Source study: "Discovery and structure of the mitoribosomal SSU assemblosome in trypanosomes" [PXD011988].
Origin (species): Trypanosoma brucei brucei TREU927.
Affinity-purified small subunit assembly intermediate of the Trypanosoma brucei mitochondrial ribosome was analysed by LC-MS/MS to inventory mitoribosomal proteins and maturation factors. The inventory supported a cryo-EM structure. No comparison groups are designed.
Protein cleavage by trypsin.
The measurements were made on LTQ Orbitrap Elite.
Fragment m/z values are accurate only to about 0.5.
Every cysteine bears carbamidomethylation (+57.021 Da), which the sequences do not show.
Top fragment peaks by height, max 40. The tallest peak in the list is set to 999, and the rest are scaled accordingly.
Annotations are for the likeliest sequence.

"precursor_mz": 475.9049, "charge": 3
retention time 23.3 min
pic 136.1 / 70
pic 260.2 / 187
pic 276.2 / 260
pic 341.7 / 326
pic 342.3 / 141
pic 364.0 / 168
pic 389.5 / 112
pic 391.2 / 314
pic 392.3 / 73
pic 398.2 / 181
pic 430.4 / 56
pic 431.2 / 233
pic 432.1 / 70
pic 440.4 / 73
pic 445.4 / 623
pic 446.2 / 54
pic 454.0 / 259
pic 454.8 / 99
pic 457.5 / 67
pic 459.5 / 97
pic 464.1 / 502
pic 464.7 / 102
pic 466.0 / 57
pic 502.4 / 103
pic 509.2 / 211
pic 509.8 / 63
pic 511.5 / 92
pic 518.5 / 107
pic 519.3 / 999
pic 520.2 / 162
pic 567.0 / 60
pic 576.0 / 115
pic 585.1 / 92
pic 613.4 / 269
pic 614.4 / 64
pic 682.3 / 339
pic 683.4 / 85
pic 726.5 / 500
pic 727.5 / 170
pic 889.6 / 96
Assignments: 136.1 -> imm(Y); 260.2 -> y4++; 276.2 -> y2; 341.7 -> y5++; 364.0 -> b6-H2O++; 391.2 -> y3; 392.3 -> y3 isotope; 398.2 -> y6++; 445.4 -> b7-H2O++; 454.0 -> y7-H2O++ or b7++; 502.4 -> b4 or y8-H2O++; 511.5 -> y8++; 518.5 -> b8++; 519.3 -> y4; 520.2 -> y4 isotope; 567.0 -> b9-H2O++; 576.0 -> b9++ or y9-H2O++; 585.1 -> y9++; 682.3 -> y5; 683.4 -> y5 isotope; 726.5 -> b6-H2O; 727.5 -> b6-H2O isotope
First choice: EKFPELYQDTR
Confidence: confident, 99%
Modified residues: none | Mass error: -0.5 ppm | Matched intensity: 69% | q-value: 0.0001 | Species: Trypanosoma brucei | Order not shown by the fragments: E1-K2, P4-E5, T10-R11